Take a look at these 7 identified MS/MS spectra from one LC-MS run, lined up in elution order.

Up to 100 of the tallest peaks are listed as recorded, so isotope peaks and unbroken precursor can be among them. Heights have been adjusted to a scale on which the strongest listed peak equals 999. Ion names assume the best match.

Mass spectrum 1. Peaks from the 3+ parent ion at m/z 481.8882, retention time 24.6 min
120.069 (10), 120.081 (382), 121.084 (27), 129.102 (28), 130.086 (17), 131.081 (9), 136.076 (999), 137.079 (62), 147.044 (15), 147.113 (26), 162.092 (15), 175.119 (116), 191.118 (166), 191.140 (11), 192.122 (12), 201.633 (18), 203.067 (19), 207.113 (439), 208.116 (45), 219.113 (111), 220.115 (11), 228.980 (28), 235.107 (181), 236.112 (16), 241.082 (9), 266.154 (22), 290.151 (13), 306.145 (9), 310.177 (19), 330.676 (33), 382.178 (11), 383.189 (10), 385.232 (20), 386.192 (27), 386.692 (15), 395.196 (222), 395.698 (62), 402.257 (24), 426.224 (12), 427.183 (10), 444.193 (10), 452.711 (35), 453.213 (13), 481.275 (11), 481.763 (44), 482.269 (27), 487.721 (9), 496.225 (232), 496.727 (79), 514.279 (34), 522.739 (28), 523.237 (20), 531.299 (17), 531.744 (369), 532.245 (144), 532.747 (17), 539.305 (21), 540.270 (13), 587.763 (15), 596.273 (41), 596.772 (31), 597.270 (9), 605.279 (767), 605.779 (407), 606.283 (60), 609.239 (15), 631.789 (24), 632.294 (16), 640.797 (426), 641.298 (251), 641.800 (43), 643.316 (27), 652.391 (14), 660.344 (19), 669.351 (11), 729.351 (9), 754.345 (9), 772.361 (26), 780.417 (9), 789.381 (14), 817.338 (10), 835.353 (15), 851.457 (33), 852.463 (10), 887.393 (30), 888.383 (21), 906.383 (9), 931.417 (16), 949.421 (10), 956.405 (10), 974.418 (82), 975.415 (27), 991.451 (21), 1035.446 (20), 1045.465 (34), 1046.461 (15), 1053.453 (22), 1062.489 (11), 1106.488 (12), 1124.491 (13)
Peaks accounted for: 175.119 [y1]; 402.257 [y3]; 201.633 [y3²⁺]; 531.299 [y4]; 266.154 [y4²⁺]; 660.344 [y5]; 330.676 [y5²⁺]; 789.381 [y6]; 395.196 [y6²⁺]; 452.711 [y7²⁺]; 991.451 [y8]; 496.225 [y8²⁺]; 1062.489 [y9]; 531.744 [y9²⁺]; 605.279 [y10²⁺]; 640.797 [y11²⁺]; 235.107 [b2]; 382.178 [b3]; 385.232 [y3-NH3]; 514.279 [y4-NH3]; 643.316 [y5-NH3]; 772.361 [y6-NH3]; 386.192 [y6-H2O²⁺]; 887.393 [y7-NH3]; 444.193 [y7-NH3²⁺]; 974.418 [y8-NH3]; 1045.465 [y9-NH3]; 522.739 [y9-H2O²⁺]; 596.273 [y10-H2O²⁺]; 631.789 [y11-H2O²⁺]; 207.113 [a2]; 191.118 [int(AF-CO)]; 203.067 [int(SD)]; 219.113 [int(AF)]; 290.151 [int(AFA)]; 306.145 [int(FAS)]; 120.081 [Imm-F]; 136.076 [Imm-Y]; 121.084 [Imm-F+i]; 137.079 [Imm-Y+i]; 192.122 [int(AF-CO)+i]; 208.116 [a2+i]; 220.115 [int(AF)+i]; 236.112 [b2+i]; 386.692 [y6-H2O²⁺+i]; 395.698 [y6²⁺+i]; 453.213 [y7²⁺+i]; 496.727 [y8²⁺+i]; 523.237 [y9-H2O²⁺+i]; 532.245 [y9²⁺+i]; 532.747 [y9²⁺+2i]; 596.772 [y10-H2O²⁺+i]; 597.270 [y10-H2O²⁺+2i]; 605.779 [y10²⁺+i]; 606.283 [y10²⁺+2i]; 632.294 [y11-H2O²⁺+i]; 641.298 [y11²⁺+i]; 641.800 [y11²⁺+2i]; 975.415 [y8-NH3+i]; 1046.461 [y9-NH3+i]
Candidates, best first:
- YAFASDEEEARR (very strong)
Observed mass: 1442.643 Da
Probable co-eluting peptide: NHQNDLAILNHR/3 at m/z 482.25, with 426.224 [y3]; 539.305 [y4]; 609.239 [b5]; 652.391 [y5]

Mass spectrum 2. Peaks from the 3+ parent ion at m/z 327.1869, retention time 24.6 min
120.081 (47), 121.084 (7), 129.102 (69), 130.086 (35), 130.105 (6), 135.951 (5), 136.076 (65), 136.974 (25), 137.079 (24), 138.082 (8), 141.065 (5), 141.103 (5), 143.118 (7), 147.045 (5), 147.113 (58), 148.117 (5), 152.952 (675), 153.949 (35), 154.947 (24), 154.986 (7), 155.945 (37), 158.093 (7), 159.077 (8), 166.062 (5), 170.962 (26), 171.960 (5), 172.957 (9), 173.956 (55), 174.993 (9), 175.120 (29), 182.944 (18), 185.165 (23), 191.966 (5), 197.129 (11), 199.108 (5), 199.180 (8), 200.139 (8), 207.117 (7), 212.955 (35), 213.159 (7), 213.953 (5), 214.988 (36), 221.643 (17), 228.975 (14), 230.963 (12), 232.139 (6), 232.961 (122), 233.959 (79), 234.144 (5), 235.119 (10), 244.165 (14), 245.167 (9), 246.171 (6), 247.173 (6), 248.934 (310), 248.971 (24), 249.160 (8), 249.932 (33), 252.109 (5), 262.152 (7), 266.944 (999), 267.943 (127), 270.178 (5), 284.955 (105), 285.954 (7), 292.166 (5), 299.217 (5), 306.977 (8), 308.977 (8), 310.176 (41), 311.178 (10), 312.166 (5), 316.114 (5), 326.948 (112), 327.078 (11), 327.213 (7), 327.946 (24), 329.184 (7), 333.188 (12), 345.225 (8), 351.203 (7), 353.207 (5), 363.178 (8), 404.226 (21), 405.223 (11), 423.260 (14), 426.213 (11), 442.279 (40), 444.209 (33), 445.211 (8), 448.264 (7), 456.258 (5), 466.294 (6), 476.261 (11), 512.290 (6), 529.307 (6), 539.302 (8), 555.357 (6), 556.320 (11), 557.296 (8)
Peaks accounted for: 147.113 [y1]; 310.176 [y2]; 423.260 [y3]; 200.139 [b2]; 329.184 [b3]; 444.209 [b4]; 557.296 [b5]; 129.102 [y1-H2O]; 130.086 [y1-NH3]; 292.166 [y2-H2O]; 136.076 [Imm-Y]; 130.105 [y1-H2O+i]; 148.117 [y1+i]; 311.178 [y2+i]; 445.211 [b4+i]
Candidates, best first:
- KAEDLLYK (strong)
Observed mass: 978.539 Da

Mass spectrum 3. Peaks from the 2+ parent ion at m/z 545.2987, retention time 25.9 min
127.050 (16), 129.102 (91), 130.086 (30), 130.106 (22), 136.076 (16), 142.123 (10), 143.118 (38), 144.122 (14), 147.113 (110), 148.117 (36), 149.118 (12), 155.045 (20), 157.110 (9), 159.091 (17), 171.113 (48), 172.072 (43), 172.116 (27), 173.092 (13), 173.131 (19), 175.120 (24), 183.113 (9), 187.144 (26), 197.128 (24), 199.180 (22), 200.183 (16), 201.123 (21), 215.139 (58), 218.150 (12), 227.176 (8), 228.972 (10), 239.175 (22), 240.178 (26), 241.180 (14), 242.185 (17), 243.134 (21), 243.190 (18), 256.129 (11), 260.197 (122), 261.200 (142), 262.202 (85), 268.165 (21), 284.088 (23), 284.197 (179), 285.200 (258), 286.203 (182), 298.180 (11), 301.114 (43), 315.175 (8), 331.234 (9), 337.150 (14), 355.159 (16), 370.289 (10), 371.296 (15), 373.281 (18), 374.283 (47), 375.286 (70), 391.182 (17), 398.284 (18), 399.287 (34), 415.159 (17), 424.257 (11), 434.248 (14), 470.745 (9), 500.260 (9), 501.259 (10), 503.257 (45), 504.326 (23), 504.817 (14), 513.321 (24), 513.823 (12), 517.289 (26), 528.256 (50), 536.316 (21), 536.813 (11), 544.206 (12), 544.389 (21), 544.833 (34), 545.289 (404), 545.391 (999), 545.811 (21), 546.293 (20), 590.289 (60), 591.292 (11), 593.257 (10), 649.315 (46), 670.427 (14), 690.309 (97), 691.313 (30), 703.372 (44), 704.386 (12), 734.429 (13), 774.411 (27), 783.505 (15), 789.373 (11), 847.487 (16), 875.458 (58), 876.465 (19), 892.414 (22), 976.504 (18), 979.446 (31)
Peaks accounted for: 175.120 [y1]; 503.257 [y5]; 590.289 [y6]; 703.372 [y7]; 774.411 [y8]; 875.458 [y9]; 976.504 [y10]; 215.139 [b2]; 197.128 [b2-H2O]; 187.144 [a2]; 591.292 [y6+i]; 876.465 [y9+i]
Candidates, best first:
- ITTALSPSGSR (strong)
Observed mass: 1088.583 Da

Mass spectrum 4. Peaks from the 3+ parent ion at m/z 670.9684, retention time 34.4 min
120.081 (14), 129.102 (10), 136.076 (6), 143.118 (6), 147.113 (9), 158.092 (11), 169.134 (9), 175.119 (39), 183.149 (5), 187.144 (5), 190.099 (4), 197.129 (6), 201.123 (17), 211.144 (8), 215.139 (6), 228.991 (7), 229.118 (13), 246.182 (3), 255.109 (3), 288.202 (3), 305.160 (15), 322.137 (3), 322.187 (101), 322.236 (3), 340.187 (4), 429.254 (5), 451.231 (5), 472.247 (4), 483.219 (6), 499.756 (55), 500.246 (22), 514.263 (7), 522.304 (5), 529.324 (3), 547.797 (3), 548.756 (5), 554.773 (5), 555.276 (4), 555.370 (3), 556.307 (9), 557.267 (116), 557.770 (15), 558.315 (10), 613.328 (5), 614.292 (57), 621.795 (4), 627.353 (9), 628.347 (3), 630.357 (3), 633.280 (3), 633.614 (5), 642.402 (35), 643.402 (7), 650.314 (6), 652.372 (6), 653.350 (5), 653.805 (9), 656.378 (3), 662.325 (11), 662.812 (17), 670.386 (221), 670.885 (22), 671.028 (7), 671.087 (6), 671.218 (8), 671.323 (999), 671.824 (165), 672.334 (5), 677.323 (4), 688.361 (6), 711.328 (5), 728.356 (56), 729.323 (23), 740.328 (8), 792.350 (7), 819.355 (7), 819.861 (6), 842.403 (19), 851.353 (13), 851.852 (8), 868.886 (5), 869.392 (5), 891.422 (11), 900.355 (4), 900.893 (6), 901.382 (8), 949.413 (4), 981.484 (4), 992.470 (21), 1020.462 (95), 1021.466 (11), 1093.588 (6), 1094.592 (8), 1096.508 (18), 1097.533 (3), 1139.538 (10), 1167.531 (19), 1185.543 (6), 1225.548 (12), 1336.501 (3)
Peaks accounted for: 175.119 [y1]; 322.137 [y5²⁺]; 740.328 [y6]; 900.355 [y7]; 1336.501 [y11]; 949.413 [y16²⁺]; 215.139 [b2]; 158.092 [y1-NH3]; 197.129 [b2-H2O]; 187.144 [a2]; 136.076 [Imm-Y]
Candidates, best first:
- ITITVM(+15.99)GSYEC(+57.02)PNC(+57.02)GHR (strong)
Observed mass: 2009.883 Da

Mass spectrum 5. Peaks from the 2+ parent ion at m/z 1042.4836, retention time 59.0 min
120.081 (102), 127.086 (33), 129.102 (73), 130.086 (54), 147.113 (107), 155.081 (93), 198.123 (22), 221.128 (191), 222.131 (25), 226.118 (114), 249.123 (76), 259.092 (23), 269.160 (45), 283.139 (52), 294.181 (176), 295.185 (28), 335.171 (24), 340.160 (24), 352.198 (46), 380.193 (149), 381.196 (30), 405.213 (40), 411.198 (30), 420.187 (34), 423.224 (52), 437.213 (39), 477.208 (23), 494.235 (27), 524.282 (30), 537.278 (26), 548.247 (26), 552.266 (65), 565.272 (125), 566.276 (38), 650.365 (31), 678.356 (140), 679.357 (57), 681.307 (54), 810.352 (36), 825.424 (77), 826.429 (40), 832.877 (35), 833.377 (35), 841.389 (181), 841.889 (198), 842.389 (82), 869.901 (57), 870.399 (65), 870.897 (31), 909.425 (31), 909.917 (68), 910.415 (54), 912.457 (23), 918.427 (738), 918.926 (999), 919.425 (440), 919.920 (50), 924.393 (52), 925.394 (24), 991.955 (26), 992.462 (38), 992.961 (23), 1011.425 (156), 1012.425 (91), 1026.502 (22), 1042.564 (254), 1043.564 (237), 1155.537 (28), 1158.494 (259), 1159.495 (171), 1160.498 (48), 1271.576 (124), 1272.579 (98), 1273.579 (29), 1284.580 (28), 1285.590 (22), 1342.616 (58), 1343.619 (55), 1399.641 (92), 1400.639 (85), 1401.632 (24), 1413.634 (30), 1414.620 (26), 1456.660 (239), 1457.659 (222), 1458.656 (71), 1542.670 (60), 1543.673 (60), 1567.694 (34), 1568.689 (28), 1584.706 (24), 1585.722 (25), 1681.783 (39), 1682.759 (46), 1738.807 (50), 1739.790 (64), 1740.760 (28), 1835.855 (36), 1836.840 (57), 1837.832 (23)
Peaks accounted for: 147.113 [y1]; 294.181 [y2]; 423.224 [y3]; 552.266 [y4]; 681.307 [y5]; 810.352 [y6]; 924.393 [y7]; 1011.425 [y8]; 1158.494 [y9]; 1271.576 [y10]; 1342.616 [y11]; 1399.641 [y12]; 1456.660 [y13]; 1584.706 [y14]; 1681.783 [y15]; 841.389 [y15²⁺]; 1738.807 [y16]; 869.901 [y16²⁺]; 1835.855 [y17]; 918.427 [y17²⁺]; 991.955 [y18²⁺]; 249.123 [b2]; 129.102 [y1-H2O]; 130.086 [y1-NH3]; 405.213 [y3-H2O]; 1567.694 [y14-NH3]; 832.877 [y15-NH3²⁺]; 909.425 [y17-H2O²⁺]; 909.917 [y17-NH3²⁺]; 221.128 [a2]; 127.086 [int(PG-CO)]; 155.081 [int(PG)]; 198.123 [int(PQ-CO)]; 226.118 [int(PQ)]; 259.092 [int(EE)]; 283.139 [int(GPQ)]; 340.160 [int(GPQG)]; 380.193 [int(PGPQ)]; 411.198 [int(PQGGA)]; 437.213 [int(PGPQG)]; 494.235 [int(PGPQGG)]; 524.282 [int(PQGGAI)]; 120.081 [Imm-F]; 222.131 [a2+i]; 295.185 [y2+i]; 381.196 [int(PGPQ)+i]; 833.377 [y15-NH3²⁺+i]; 841.889 [y15²⁺+i]; 842.389 [y15²⁺+2i]; 870.399 [y16²⁺+i]; 870.897 [y16²⁺+2i]; 910.415 [y17-NH3²⁺+i]; 918.926 [y17²⁺+i]; 919.425 [y17²⁺+2i]; 919.920 [y17²⁺+3i]; 925.394 [y7+i]; 992.462 [y18²⁺+i]; 992.961 [y18²⁺+2i]; 1012.425 [y8+i]; 1159.495 [y9+i]; 1160.498 [y9+2i]; 1272.579 [y10+i]; 1273.579 [y10+2i]; 1343.619 [y11+i]; 1400.639 [y12+i]; 1401.632 [y12+2i]; 1457.659 [y13+i]; 1458.656 [y13+2i]; 1568.689 [y14-NH3+i]; 1585.722 [y14+i]
Candidates, best first:
- TFPGPQGGAIFSNEEEEFK (very strong)
Observed mass: 2082.953 Da

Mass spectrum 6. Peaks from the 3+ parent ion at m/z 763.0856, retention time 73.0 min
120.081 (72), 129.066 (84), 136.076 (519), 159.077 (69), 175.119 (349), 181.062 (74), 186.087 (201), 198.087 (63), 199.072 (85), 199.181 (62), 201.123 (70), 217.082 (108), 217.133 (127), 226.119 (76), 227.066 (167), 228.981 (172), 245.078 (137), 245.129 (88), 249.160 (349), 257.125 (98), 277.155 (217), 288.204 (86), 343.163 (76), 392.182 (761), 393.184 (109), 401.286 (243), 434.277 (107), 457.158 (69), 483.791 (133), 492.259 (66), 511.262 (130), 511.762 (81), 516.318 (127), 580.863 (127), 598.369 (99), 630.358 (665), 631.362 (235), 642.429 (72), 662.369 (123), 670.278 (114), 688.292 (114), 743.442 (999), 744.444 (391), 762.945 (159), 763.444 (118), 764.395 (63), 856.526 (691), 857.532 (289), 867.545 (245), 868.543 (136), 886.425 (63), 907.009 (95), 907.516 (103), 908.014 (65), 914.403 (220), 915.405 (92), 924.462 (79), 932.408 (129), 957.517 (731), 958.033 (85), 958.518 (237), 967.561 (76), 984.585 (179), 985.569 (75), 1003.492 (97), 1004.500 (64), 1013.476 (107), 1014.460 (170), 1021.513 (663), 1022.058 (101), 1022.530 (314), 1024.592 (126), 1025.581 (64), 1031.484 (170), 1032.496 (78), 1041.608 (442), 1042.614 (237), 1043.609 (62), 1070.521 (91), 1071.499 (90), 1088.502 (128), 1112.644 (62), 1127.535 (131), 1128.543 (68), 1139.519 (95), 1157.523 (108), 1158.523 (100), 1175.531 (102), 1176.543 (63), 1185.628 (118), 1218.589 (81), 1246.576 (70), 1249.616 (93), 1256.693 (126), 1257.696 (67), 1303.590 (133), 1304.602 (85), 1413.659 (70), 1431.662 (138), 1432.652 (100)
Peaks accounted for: 175.119 [y1]; 288.204 [y2]; 401.286 [y3]; 642.429 [y6]; 867.545 [y8]; 434.277 [y8²⁺]; 580.863 [y11²⁺]; 1014.460 [b8]; 1127.535 [b9]; 136.076 [Imm-Y]; 868.543 [y8+i]; 1128.543 [b9+i]
Candidates, best first:
- ELENDHYIIPPVPQIGALIR (strong)
Observed mass: 2286.235 Da

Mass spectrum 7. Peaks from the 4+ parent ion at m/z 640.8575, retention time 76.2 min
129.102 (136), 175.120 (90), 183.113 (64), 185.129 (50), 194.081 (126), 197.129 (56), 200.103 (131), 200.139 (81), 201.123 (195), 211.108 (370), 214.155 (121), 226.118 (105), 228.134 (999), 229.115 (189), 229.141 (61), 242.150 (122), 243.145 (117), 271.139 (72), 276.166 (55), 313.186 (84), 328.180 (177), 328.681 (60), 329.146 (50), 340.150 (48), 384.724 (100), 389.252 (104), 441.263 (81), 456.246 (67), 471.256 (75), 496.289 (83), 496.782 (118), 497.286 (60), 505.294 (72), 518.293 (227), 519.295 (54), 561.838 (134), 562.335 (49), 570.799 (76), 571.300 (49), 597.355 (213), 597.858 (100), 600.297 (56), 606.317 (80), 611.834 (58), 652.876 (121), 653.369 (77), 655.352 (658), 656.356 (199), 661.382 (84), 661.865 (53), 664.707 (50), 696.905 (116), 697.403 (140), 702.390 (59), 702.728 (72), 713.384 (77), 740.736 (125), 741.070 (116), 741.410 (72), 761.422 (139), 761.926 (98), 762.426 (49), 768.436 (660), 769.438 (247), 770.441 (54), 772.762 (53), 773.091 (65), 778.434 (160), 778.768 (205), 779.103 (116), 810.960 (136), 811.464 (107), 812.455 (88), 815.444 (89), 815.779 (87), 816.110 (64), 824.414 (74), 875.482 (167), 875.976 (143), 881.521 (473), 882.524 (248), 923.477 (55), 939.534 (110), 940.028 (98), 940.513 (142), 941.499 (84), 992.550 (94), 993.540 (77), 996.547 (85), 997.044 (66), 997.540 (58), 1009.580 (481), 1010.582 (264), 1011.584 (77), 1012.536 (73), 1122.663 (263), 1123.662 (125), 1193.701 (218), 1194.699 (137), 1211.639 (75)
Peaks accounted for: 175.120 [y1]; 276.166 [y2]; 389.252 [y3]; 518.293 [y4]; 655.352 [y5]; 328.180 [y5²⁺]; 768.436 [y6]; 384.724 [y6²⁺]; 881.521 [y7]; 441.263 [y7²⁺]; 1009.580 [y8]; 505.294 [y8²⁺]; 1122.663 [y9]; 561.838 [y9²⁺]; 1193.701 [y10]; 597.355 [y10²⁺]; 661.382 [y11²⁺]; 696.905 [y12²⁺]; 761.422 [y13²⁺]; 810.960 [y14²⁺]; 875.482 [y15²⁺]; 939.534 [y16²⁺]; 996.547 [y17²⁺]; 664.707 [y17³⁺]; 702.390 [y18³⁺]; 740.736 [y19³⁺]; 778.434 [y20³⁺]; 228.134 [b2]; 456.246 [b4]; 940.513 [b8]; 992.550 [y8-NH3]; 496.289 [y8-H2O²⁺]; 496.782 [y8-NH3²⁺]; 652.876 [y11-NH3²⁺]; 211.108 [b2-NH3]; 923.477 [b8-NH3]; 200.139 [a2]; 185.129 [int(AL)]; 200.103 [int(AQ)]; 214.155 [int(QI-CO)]; 242.150 [int(QI)]; 243.145 [int(NK)]; 271.139 [int(AQA)]; 313.186 [int(QAL)]; 329.146 [int(EAQ)]; 471.256 [int(DINK)]; 328.681 [y5²⁺+i]; 497.286 [y8-NH3²⁺+i]; 519.295 [y4+i]; 597.858 [y10²⁺+i]; 656.356 [y5+i]; 697.403 [y12²⁺+i]; 702.728 [y18³⁺+i]; 741.070 [y19³⁺+i]; 741.410 [y19³⁺+2i]; 761.926 [y13²⁺+i]; 762.426 [y13²⁺+2i]; 769.438 [y6+i]; 770.441 [y6+2i]; 778.768 [y20³⁺+i]; 779.103 [y20³⁺+2i]; 811.464 [y14²⁺+i]; 875.976 [y15²⁺+i]; 882.524 [y7+i]; 940.028 [y16²⁺+i]; 997.044 [y17²⁺+i]; 997.540 [y17²⁺+2i]; 1010.582 [y8+i]; 1011.584 [y8+2i]; 1123.662 [y9+i]; 1194.699 [y10+i]
Candidates, best first:
- VQIDINKEVEAQALQIIHELTR (very strong)
Observed mass: 2559.401 Da

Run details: Conditions of this sample: organism: Metallosphaera javensis; material: whole cells; treatment: none (host monoculture). The protease used was trypsin. MS/MS on Orbitrap Exploris 480, fragmentation by HCD.